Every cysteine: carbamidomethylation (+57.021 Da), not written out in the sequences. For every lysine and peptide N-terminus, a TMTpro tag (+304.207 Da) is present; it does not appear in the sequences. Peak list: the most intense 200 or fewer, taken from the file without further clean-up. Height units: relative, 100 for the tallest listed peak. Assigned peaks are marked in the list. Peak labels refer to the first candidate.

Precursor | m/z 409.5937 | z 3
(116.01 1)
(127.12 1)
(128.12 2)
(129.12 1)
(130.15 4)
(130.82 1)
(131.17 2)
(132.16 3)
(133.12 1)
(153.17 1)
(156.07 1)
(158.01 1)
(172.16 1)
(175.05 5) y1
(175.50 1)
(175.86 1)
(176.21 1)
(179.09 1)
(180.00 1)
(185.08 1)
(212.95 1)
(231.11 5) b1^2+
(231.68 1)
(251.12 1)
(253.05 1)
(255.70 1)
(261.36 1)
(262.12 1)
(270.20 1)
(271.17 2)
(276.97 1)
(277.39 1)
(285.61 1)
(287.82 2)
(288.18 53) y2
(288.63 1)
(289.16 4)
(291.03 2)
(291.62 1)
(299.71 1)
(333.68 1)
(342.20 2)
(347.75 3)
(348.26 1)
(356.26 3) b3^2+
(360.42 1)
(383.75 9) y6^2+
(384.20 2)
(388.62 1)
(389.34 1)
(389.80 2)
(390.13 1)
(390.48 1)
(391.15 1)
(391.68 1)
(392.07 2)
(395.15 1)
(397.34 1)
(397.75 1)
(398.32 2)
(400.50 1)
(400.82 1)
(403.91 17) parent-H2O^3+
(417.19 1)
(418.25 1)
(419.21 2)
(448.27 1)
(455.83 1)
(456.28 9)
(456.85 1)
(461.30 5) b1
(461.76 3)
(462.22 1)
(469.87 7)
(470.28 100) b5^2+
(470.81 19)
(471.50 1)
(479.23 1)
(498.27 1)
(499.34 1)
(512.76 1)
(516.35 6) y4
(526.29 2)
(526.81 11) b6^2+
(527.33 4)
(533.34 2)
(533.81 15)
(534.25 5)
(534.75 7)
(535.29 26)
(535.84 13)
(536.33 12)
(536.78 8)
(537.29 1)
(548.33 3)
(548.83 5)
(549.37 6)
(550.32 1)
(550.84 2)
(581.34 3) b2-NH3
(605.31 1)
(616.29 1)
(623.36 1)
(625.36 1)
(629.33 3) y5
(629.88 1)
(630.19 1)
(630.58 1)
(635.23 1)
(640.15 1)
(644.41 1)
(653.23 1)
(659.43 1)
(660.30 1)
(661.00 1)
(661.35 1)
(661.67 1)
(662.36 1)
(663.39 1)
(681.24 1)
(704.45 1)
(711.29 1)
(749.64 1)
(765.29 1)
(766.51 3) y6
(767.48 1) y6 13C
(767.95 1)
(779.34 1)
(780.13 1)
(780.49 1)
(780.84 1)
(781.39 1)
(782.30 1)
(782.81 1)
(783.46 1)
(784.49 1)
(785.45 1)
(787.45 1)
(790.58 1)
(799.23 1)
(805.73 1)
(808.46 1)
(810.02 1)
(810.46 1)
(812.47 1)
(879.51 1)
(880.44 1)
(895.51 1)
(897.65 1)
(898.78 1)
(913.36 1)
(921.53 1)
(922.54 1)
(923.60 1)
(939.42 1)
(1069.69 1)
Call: RHLVEIR, fair, 65% / RHLVELR, speculative, 30%
Leucine and isoleucine cannot be told apart here.

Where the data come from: Sample from Streptomyces formicae. Digestion was done with trypsin. Fragment spectra were generated by CID and measured on Orbitrap Eclipse. MS2 resolution: low (0.5 m/z tolerance).